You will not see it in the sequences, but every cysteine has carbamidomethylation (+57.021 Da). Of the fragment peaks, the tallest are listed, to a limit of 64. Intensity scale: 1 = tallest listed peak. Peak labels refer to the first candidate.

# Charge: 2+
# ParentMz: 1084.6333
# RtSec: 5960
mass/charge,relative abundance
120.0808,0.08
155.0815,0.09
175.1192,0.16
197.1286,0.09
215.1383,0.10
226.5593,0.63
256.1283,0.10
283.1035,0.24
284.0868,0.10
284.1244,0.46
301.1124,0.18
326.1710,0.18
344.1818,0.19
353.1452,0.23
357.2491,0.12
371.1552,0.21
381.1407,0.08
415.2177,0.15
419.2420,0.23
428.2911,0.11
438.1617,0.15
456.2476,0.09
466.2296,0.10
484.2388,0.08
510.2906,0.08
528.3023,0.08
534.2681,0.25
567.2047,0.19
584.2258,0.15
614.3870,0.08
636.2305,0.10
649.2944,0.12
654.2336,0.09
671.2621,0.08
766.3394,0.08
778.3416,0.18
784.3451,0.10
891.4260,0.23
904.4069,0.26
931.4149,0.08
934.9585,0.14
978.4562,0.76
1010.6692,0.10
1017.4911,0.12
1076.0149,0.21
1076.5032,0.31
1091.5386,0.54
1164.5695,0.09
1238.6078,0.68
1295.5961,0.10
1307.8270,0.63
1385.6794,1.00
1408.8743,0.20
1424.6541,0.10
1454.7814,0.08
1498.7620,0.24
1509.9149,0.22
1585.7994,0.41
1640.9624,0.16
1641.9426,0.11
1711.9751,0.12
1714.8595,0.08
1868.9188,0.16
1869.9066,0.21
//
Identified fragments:
y13 1307.8270
y15 1509.9149
y14 1408.8743
b3 344.1818
b3-H2O 326.1710
y16 1640.9624
y3 357.2491
y4 428.2911
y10 1010.6692
b2 215.1383
b2-H2O 197.1286
y6 614.3870
b5-H2O 510.2906
b5 528.3023
Candidate: LTELAMTTPSLGLLLSVAPIK [99%]
PTMs: none
Formula: C99H174N22O29S
Precursor error: -0.8 ppm
Explained intensity: 18%
Bond coverage: 10 of 20
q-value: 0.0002
Protein match: Alcohol dehydrogenase, class IV (Ferpe_1767, H9UE77)
Residues: 365-385
Likely co-fragmented peptide: QGDPGESIFFLSLEDDLMR [z=2] - y1 175.1192, b3 301.1124, y3 419.2420, y4 534.2681, b6 584.2258, y5 649.2944, b7 671.2621, y6 778.3416, b8 784.3451, y7 891.4260, b9 931.4149, y8 978.4562, y9 1091.5386, y10 1238.6078, y11 1385.6794, y12 1498.7620, y13 1585.7994, y16 1868.9188

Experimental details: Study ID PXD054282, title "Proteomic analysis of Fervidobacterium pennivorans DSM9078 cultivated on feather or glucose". The biological material was derived from Fervidobacterium pennivorans DSM 9078. Recorded for this sample: strain: DSM 9078; genome: CP003260. Protease for the digest: trypsin. The mass spectrometer used for acquisition was Orbitrap Exploris 480.